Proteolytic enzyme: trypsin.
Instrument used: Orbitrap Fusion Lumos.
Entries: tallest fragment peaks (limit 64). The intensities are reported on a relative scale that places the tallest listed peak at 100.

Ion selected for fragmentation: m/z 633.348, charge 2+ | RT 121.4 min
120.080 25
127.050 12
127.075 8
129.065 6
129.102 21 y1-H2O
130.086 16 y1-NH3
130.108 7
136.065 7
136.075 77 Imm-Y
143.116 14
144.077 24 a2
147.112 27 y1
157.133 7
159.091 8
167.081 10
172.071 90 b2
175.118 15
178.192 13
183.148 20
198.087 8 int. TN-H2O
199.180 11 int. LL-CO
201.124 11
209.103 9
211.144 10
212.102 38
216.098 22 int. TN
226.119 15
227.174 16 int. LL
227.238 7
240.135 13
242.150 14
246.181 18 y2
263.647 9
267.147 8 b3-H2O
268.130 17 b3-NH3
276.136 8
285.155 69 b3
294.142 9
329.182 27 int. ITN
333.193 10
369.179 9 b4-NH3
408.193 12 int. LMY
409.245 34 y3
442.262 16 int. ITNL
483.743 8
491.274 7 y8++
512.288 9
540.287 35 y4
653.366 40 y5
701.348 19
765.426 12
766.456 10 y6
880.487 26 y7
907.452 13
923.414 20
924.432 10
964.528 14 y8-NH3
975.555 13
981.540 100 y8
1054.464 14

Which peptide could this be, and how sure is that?
NGITNLLMYVK, probability 0.99